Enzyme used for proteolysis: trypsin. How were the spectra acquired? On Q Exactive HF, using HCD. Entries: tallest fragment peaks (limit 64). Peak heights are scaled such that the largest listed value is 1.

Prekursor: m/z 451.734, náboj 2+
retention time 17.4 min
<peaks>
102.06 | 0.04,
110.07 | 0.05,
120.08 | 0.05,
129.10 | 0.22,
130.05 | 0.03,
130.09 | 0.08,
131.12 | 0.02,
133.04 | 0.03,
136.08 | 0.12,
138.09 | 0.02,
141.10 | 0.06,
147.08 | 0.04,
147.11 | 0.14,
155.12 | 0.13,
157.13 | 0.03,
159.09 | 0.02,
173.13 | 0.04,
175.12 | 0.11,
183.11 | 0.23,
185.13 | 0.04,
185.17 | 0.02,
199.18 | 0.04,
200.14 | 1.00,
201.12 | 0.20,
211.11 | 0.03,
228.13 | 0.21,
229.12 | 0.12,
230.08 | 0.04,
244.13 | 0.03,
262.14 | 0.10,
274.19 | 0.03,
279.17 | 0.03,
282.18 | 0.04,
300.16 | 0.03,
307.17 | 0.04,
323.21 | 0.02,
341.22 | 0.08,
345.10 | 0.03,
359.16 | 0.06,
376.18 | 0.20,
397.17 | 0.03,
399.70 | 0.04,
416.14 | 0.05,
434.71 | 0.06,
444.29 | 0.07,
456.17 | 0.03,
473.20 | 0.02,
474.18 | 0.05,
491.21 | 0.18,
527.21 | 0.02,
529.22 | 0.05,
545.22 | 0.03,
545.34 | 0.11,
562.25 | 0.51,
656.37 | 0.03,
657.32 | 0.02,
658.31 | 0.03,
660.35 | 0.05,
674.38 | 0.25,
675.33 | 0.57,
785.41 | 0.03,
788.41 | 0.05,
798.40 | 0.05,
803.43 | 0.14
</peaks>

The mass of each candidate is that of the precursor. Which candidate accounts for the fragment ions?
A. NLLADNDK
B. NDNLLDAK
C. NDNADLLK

A, namely NLLADNDK.

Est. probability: 99%
Peak annotations:
mz,ion
129.10,y1-H2O
130.09,y1-NH3
147.11,y1
157.13,internal LA-CO
185.13,internal LA
200.14,a2
211.11,b2-NH3
228.13,b2
230.08,internal DN
244.13,y2-H2O
262.14,y2
300.16,internal LAD
323.21,b3-H2O
341.22,b3
345.10,internal DND
359.16,y3-NH3
376.18,y3
416.14,internal ADND
473.20,y4-H2O
474.18,y4-NH3
491.21,y4
545.22,y5-NH3
562.25,y5
657.32,y6-H2O
658.31,y6-NH3
675.33,y6
788.41,y7